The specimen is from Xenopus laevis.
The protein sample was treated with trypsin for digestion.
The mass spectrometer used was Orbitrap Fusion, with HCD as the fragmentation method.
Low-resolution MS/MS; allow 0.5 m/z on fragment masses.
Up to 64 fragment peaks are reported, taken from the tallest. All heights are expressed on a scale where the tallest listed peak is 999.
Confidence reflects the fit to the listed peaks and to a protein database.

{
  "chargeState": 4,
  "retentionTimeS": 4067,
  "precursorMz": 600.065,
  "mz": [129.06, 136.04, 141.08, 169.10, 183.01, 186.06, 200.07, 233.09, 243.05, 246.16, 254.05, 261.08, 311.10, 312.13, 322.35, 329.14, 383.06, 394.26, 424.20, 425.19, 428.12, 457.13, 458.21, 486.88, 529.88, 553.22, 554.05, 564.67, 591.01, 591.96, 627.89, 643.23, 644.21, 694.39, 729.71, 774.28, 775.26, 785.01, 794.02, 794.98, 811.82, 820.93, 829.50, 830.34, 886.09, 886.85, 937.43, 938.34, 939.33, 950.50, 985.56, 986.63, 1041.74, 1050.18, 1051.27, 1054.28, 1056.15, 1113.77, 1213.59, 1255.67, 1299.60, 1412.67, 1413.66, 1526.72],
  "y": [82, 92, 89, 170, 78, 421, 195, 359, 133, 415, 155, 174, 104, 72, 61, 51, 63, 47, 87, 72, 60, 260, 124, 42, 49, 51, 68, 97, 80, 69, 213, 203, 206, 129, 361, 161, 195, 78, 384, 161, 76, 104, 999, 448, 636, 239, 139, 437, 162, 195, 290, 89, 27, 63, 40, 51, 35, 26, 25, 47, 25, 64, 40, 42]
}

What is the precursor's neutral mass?
2396.231 Da [(m/z − 1.00728) × 4].

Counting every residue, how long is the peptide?
It has 22 residues.

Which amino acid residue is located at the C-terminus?
Arginine, written R.

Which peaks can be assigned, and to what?
- b2-NH3+, 169.10
- b2+, 186.06
- y2+, 246.16
- b4+, 428.12
- y12-H2O+++, 457.13
- y14+++, 529.88
- y16+++, 591.01
- y17-H2O+++, 627.89
- y13++, 729.71
- y14-H2O++, 785.01
- y14++, 794.02
- y15++, 829.50
- y16++, 886.09
- y18++, 985.56
- y19++, 1050.18

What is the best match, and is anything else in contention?
1. ANLEAQIAEAEERGELALKDAR	99%

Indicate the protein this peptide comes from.
Keratin, type II cytoskeletal 8 (P08776), residues 337 to 358 (other genes whose proteins hold it: 2).

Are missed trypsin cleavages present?
Yes, 2; the enzyme did not cut after R13 and K19.